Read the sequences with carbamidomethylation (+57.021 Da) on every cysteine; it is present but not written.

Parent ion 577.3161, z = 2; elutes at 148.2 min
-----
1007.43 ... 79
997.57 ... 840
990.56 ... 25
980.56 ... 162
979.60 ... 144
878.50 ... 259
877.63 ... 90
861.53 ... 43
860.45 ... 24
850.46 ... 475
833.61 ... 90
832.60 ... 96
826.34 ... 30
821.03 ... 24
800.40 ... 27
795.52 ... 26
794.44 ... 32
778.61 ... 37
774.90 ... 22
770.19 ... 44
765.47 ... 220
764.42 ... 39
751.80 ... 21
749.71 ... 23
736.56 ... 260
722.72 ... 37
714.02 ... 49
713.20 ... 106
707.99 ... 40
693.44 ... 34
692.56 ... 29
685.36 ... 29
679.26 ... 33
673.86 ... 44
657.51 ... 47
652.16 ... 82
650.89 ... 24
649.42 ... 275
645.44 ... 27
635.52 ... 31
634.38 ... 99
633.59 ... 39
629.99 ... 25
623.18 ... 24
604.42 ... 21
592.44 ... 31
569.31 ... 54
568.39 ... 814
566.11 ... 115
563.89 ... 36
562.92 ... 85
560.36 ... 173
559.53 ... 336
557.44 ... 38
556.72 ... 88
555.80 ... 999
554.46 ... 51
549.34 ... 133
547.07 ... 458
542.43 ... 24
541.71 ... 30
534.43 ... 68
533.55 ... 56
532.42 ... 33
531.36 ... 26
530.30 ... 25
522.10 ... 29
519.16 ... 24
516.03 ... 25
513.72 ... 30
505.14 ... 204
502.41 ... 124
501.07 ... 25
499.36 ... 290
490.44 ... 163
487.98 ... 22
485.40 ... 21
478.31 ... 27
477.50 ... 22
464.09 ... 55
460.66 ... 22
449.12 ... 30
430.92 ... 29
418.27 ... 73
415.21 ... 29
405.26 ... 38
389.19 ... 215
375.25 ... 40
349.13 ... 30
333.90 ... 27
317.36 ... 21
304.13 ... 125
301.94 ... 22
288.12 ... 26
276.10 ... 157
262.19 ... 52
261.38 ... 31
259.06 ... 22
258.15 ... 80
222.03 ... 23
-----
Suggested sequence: [+43.0058]-LFNSFLIEK, probability 85%
PTMs: carbamylation on the N-terminus | Monoisotopic mass: 1152.6179 Da | Backbone bonds with an ion: 8 of 8 | Neutral mass: 1152.618 Da | Stretches of unproven order: none
Annotated peaks:
- 258.15: y(2)-H2O
- 276.10: y(2) or a(2)
- 304.13: b(2)
- 389.19: y(3)
- 418.27: b(3)
- 490.44: y(8)-H2O++
- 499.36: y(8)++
- 502.41: y(4)
- 505.14: b(4)
- 568.39: parent-H2O++
- 634.38: b(5)-H2O
- 635.52: b(5)-H2O iso1
- 649.42: y(5)
- 652.16: b(5)
- 736.56: y(6)
- 765.47: b(6)
- 850.46: y(7)
- 860.45: b(7)-H2O
- 861.53: b(7)-NH3
- 878.50: b(7)
- 979.60: y(8)-H2O or a(8)
- 980.56: y(8)-NH3
- 990.56: b(8)-NH3
- 997.57: y(8)
- 1007.43: b(8)

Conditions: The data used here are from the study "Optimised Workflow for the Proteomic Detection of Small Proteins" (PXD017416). The material is from Bacillus subtilis subsp. subtilis str. 168. Digestion: trypsin. Fragmentation type: CID. Low-resolution MS/MS; allow 0.5 m/z on fragment masses.